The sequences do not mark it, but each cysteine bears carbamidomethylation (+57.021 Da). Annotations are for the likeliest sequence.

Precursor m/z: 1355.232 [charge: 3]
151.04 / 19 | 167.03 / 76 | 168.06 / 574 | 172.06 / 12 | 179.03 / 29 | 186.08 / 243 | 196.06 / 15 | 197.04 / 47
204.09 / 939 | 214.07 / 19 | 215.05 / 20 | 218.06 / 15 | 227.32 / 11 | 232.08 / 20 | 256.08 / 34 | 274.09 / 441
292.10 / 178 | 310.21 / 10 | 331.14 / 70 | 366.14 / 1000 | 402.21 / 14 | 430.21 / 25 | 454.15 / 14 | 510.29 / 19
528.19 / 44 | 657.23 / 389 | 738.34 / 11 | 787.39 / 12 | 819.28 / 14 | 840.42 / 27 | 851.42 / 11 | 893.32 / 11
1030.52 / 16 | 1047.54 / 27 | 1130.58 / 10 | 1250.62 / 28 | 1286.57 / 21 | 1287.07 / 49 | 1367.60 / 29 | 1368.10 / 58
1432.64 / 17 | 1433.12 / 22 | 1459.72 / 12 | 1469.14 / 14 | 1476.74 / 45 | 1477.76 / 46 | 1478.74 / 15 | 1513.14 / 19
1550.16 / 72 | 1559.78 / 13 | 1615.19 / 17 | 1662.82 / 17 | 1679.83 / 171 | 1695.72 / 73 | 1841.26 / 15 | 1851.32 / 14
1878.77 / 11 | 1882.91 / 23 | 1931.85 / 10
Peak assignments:
| m/z | ion |
|---|---|
| 738.34 | y6 |
| 851.42 | y7 |
| 1047.54 | y9 |
| 218.06 | b2 |
| 331.14 | b3 |
| 430.21 | b4 |
| 1030.52 | y9-NH3 |
| 402.21 | a4 |
| 168.06 | oxonium HexNAc-2H2O |
| 186.08 | oxonium HexNAc-H2O |
| 204.09 | oxonium HexNAc |
| 274.09 | oxonium NeuAc-H2O |
| 292.10 | oxonium NeuAc |
| 366.14 | oxonium HexHexNAc |
| 528.19 | oxonium Hex2HexNAc |
| 657.23 | oxonium HexHexNAcNeuAc |
| 840.42 | Y1^2+ |
| 1476.74 | Y0 |
| 1679.83 | Y1 |
| 1882.91 | Y2 |
| 310.21 | internal LVP |
| 510.29 | internal PVLAE |
Suggested sequence: CGLVPVLAENYNK, glycosylated (about 2587 Da of glycan, composition uncertain)
Certainty: probable, 90%
Alternatives: -
Measured neutral mass: 4062.674 Da

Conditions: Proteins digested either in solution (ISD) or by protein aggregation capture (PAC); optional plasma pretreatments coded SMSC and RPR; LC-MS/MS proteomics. Experimental condition: material: plasma. enzyme=trypsin. Fragment ions were generated by HCD.